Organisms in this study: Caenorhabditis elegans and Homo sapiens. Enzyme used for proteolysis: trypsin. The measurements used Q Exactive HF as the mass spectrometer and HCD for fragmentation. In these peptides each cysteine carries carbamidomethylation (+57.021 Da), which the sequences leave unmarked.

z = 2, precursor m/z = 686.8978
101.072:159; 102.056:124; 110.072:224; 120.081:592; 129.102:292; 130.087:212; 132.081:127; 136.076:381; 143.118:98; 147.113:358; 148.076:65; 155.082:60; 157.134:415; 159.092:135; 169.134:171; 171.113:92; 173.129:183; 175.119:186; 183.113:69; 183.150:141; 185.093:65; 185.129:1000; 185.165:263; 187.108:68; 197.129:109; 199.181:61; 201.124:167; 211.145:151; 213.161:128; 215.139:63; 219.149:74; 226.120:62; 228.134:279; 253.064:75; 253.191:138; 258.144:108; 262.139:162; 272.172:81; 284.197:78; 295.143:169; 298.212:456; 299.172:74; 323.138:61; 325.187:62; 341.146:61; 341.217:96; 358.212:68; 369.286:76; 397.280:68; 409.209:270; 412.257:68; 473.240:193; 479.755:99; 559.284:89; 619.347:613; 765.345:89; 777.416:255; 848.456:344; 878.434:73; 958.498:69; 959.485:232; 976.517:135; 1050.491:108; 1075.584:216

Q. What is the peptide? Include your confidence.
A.
  IAIVQAGTPLFDK - high

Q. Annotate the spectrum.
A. 147.113 [y1] | 262.139 [y2] | 409.209 [y3] | 619.347 [y5] | 777.416 [y7] | 848.456 [y8] | 976.517 [y9] | 1075.584 [y10] | 185.129 [b2] | 298.212 [b3] | 397.280 [b4] | 129.102 [y1-H2O] | 130.087 [y1-NH3] | 958.498 [y9-H2O] | 959.485 [y9-NH3] | 479.755 [y9-H2O++] | 157.134 [a2] | 369.286 [a4] | 183.150 [internal PL-CO] | 185.165 [internal IV-CO] | 211.145 [internal PL] | 213.161 [internal IV] | 228.134 [internal VQ] | 284.197 [internal AIV] | 299.172 [internal VQA] | 341.217 [internal IVQ] | 358.212 [internal PLF] | 412.257 [internal AIVQ] | 473.240 [internal PLFD] | 101.072 [imm. Q] | 120.081 [imm. F]

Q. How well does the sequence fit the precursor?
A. Computed m/z 686.8954, giving +3.5 ppm error.

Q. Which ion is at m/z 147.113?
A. m/z 147.113 represents y1, namely the last residue (K), charge 1+.